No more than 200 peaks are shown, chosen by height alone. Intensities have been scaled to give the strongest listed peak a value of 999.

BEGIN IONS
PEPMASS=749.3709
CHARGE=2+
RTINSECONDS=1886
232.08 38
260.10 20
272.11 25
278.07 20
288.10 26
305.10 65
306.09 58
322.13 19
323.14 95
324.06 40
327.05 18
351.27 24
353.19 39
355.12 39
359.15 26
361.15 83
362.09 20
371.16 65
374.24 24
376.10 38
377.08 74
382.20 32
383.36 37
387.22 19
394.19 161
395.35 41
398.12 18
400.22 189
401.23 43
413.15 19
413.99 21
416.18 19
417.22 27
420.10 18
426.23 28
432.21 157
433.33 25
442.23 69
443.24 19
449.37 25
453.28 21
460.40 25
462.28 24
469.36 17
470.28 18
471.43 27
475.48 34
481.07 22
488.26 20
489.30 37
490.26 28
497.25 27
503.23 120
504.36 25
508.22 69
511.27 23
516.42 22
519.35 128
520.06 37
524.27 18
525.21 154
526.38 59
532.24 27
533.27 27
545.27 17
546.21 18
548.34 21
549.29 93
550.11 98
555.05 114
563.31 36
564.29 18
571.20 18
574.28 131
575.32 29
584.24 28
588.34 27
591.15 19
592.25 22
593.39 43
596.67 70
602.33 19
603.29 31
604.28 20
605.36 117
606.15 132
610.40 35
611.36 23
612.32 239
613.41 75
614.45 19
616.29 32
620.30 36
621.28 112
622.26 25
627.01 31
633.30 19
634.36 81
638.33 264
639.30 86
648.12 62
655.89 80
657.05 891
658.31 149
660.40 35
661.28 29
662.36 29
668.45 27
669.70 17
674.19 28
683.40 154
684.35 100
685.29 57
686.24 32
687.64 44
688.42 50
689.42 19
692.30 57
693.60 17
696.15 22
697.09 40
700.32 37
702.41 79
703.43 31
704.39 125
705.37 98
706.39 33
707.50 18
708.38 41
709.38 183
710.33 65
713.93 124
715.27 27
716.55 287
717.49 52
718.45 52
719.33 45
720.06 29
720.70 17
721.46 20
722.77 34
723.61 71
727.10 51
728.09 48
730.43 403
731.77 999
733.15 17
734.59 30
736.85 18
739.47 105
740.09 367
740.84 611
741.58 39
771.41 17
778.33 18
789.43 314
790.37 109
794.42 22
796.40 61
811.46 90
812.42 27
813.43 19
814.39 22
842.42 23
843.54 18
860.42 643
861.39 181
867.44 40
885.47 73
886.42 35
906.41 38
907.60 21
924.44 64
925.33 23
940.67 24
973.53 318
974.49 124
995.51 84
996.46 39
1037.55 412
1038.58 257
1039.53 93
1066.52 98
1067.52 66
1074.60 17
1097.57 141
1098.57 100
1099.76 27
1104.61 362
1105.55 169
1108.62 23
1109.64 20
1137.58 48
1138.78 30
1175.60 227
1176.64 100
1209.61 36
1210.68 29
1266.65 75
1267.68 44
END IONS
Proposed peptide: ANHAMIASQAAAEGR, very strong
Molecular formula: C60H100N22O21S
Intensity explained: 44%
Cleavages seen: 13 of 14
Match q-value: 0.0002
Residues whose order the peaks leave open: G14-R15
Matched peaks: 232.08 (y2) | 323.14 (b3) | 361.15 (y3) | 362.09 (y3 13C) | 377.08 (b4-17) | 394.19 (b4) | 432.21 (y4) | 433.33 (y4 13C) | 497.25 (a5) | 503.23 (y5) | 504.36 (y5 13C) | 508.22 (b5-17) | 525.21 (b5) | 526.38 (b5 13C) | 574.28 (y6) | 575.32 (y6 13C) | 620.30 (b6-18) | 621.28 (b6-17) | 622.26 (b6-17 13C) | 638.33 (b6) | 639.30 (b6 13C) | 657.05 (y13^2) | 692.30 (b7-17) | 702.41 (y7) | 703.43 (y7 13C) | 709.38 (b7) | 710.33 (b7 13C) | 713.93 (y14^2) | 740.84 (p-18^2) | 789.43 (y8) | 790.37 (y8 13C) | 796.40 (b8) | 842.42 (y9-18) | 860.42 (y9) | 861.39 (y9 13C) | 906.41 (b9-18) | 907.60 (b9-18 13C) | 924.44 (b9) | 925.33 (b9 13C) | 973.53 (y10) | 974.49 (y10 13C) | 995.51 (b10) | 996.46 (b10 13C) | 1066.52 (b11) | 1067.52 (b11 13C) | 1104.61 (y11) | 1105.55 (y11 13C) | 1137.58 (b12) | 1175.60 (y12) | 1176.64 (y12 13C) | 1266.65 (b13) | 1267.68 (b13 13C)

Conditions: Sample from Acidithiobacillus caldus. The protease used was trypsin. Spectra were recorded on LTQ Orbitrap Elite using CID fragmentation. MS2 resolution: low (0.5 m/z tolerance).